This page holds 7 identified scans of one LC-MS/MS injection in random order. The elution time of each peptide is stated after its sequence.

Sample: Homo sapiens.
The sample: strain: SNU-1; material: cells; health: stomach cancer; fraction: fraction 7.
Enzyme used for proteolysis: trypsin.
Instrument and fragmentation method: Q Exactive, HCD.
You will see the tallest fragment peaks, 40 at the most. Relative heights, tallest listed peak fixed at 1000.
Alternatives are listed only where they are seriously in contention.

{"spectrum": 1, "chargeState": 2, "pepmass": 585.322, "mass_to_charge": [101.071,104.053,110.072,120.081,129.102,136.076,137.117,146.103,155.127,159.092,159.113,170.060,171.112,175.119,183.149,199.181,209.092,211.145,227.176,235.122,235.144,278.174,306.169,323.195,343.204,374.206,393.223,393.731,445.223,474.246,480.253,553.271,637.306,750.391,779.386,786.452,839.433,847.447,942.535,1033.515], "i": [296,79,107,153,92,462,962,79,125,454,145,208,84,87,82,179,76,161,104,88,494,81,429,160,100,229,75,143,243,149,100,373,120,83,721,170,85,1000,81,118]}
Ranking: {"K[+8.0142]WPLYMSTK[+8.0142]": 0.99}
Fragment assignments: 104.053 = imm. M | 136.076 = imm. Y | 137.117 = y1-18 | 155.127 = y1 | 159.092 = imm. W | 306.169 = b2-17 | 323.195 = b2 | 343.204 = y3 | 374.206 = int(PLY) | 474.246 = y4 | 637.306 = y5 | 750.391 = y6 | 847.447 = y7 | 1033.515 = y8
RT: 59.2 min

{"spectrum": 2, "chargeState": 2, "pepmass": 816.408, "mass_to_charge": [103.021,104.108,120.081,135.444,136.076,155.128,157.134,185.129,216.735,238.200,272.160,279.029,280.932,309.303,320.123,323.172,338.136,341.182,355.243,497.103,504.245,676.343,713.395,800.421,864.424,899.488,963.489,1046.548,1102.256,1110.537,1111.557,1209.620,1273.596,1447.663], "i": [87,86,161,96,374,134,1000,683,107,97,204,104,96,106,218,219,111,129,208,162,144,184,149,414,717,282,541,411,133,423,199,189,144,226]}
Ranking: {"AISSYFVSTM[+15.9949]SSSIK[+8.0142]": 0.99}
Fragment assignments: 120.081 = imm. F | 136.076 = imm. Y | 155.128 = y1 | 157.134 = a2 | 185.129 = b2 | 272.160 = b3 | 320.123 = int(SSY-18) | 338.136 = int(SSY) | 341.182 = b4-18 | 355.243 = y3 | 504.245 = b5-18 | 676.343 = y6 | 713.395 = y7-64 | 800.421 = y8-64 | 864.424 = y8 | 899.488 = y9-64 | 963.489 = y9 | 1209.620 = y11-64
RT: 72.4 min

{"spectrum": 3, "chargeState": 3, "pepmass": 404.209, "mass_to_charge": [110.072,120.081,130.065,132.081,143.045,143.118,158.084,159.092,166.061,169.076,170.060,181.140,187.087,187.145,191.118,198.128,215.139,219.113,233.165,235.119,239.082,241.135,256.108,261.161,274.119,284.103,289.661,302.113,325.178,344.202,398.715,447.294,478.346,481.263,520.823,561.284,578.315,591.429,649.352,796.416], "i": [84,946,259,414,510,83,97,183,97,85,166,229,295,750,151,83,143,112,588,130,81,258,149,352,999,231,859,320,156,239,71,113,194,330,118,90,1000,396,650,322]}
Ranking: {"DWLFAPHYR[+6.0201]": 0.99}
Fragment assignments: 110.072 = imm. H | 120.081 = imm. F | 159.092 = imm. W | 181.140 = y1 | 191.118 = int(FA-28) | 219.113 = int(FA) | 233.165 = int(LF-28) | 235.119 = int(PH) | 241.135 = y3^2 | 261.161 = int(LF) | 274.119 = a2 | 284.103 = b2-18 | 289.661 = y4^2 | 302.113 = b2 | 325.178 = y5^2 | 344.202 = y2 | 398.715 = y6^2 | 481.263 = y3 | 561.284 = y4-17 | 578.315 = y4 | 649.352 = y5 | 796.416 = y6
RT: 84.8 min

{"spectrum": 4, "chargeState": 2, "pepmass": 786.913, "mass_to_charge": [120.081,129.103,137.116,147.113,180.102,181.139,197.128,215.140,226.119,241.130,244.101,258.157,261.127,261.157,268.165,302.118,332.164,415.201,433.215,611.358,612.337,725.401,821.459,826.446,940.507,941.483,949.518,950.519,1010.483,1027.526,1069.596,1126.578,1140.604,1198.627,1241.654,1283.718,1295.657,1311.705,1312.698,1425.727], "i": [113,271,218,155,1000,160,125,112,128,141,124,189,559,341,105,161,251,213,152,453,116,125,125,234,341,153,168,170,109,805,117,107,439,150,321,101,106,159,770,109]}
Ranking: {"LM[+15.9949]ATLSNTNPSFVR[+6.0201]": 0.99}
Fragment assignments: 120.081 = imm. F | 181.139 = y1 | 197.128 = b2-64 | 215.140 = int(TL) | 261.127 = b2 | 268.165 = b3-64 | 332.164 = b3 | 415.201 = b4-18 | 433.215 = b4 | 611.358 = y5 | 612.337 = y11-18^2 | 725.401 = y6 | 826.446 = y7 | 940.507 = y8 | 1010.483 = y9-17 | 1027.526 = y9 | 1140.604 = y10 | 1241.654 = y11 | 1295.657 = y12-17 | 1312.698 = y12
RT: 63.0 min

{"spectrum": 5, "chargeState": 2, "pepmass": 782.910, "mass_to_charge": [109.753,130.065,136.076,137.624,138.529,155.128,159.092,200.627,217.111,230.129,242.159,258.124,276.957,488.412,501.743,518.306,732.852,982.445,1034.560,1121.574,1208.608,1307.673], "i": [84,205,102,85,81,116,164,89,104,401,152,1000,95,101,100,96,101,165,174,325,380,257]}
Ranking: {"WAVSSGSSTALLYSK[+8.0142]": 0.99}
Fragment assignments: 136.076 = imm. Y | 155.128 = y1 | 159.092 = imm. W | 230.129 = a2 | 242.159 = y2 | 258.124 = b2 | 518.306 = y4 | 1034.560 = y10 | 1121.574 = y11 | 1208.608 = y12 | 1307.673 = y13
RT: 77.2 min

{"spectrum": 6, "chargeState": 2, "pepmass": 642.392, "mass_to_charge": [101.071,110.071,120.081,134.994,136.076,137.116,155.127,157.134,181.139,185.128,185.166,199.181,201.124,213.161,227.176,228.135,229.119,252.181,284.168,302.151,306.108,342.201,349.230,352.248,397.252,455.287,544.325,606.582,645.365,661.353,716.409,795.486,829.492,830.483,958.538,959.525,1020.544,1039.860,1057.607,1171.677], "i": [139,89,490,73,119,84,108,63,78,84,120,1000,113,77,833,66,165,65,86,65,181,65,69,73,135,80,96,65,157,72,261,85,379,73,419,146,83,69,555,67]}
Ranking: {"ILVELATFLEK[+8.0142]": 0.99}
Fragment assignments: 120.081 = imm. F | 137.116 = y1-18 | 155.127 = y1 | 157.134 = int(LA-28) | 185.128 = int(LA) | 185.166 = int(LV-28) | 199.181 = a2 | 201.124 = int(VE-28) | 213.161 = int(LV) | 227.176 = b2 | 229.119 = int(VE) | 284.168 = y2 | 342.201 = int(LVE) | 397.252 = y3 | 455.287 = b4 | 544.325 = y4 | 645.365 = y5 | 716.409 = y6 | 829.492 = y7 | 958.538 = y8 | 1057.607 = y9
RT: 96.3 min

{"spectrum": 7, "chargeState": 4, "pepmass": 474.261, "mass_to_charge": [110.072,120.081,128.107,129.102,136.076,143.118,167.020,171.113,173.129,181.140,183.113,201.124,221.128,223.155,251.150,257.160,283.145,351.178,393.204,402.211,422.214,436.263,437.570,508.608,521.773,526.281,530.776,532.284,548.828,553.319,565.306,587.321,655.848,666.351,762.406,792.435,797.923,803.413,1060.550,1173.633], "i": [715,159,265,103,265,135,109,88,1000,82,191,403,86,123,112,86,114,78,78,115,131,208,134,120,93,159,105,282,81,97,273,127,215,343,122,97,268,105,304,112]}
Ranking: {"VTVAGGVHISGLHTESAPR[+6.0201]": 0.99}
Fragment assignments: 110.072 = imm. H | 143.118 = int(VA-28) | 171.113 = int(VA) | 173.129 = a2 | 181.140 = y1 | 183.113 = b2-18 | 201.124 = b2 | 223.155 = int(HI-28) | 251.150 = int(HI) | 351.178 = int(GGVH) | 393.204 = y7-18^2 | 402.211 = y7^2 | 436.263 = y4 | 437.570 = y12^3 | 508.608 = y15^3 | 521.773 = y10-18^2 | 530.776 = y10^2 | 532.284 = y16^3 | 565.306 = y5 | 587.321 = y11^2 | 655.848 = y12^2 | 666.351 = y6 | 762.406 = y15^2 | 797.923 = y16^2 | 803.413 = y7 | 1060.550 = y10 | 1173.633 = y11
RT: 54.0 min